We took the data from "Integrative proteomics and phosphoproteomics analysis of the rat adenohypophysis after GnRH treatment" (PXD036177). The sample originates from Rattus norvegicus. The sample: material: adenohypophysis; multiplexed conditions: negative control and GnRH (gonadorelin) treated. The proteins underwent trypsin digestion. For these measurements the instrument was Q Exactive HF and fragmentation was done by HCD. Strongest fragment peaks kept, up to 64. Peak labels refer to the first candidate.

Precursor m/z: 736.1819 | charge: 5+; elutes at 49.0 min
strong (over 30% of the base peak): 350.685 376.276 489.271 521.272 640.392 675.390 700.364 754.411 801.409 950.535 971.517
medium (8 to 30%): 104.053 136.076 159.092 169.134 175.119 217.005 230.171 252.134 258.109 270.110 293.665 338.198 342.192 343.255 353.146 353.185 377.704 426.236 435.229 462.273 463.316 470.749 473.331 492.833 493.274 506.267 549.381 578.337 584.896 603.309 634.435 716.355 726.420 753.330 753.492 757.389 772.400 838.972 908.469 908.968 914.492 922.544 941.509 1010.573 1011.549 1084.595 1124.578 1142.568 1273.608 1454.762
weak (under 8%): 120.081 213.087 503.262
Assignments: {"y1": 175.119, "y5": 603.309, "y6": 700.364, "y6++": 350.685, "y7": 801.409, "y8": 914.492, "y9": 971.517, "y10": 1084.595, "y14": 1454.762, "b3": 489.271, "b6": 754.411, "b8": 950.535, "a6": 726.420, "a8": 922.544, "int. PD": 213.087, "int. PPG": 252.134, "int. PDG": 270.110, "int. PPGT": 353.185, "int. PPAPV": 462.273, "int. PPGTPA": 521.272, "immonium M": 104.053, "cleaved tag": 230.171}
Candidates: {"[+229.1629]-GAMPPAPVPPGTPAPPGPAAMMPDGTLGLTPPTTER": 0.90}
Modified residues: a TMT 6/10/11-plex tag on the N-terminus; Molecular formula: C160[13C]4H263N40[15N]O48S3; Monoisotopic mass: 3675.8666 Da; Precursor error: +1.8 ppm; Intensity explained: 52%; Bond coverage: 11 of 35; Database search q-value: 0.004; Precursor neutral mass: 3675.873 Da; Order not shown by the fragments: G1-M3, P4-A6, P7-V8, P9-M22, P23-T26, P32-E35
Probably mixed in: [+229.1629]-LPAELQELPGLTHQYWSAPSDK[+229.1629] [z=4] - y1 376.276, y3 578.337, b4 640.392, y4 675.390, b7 1010.573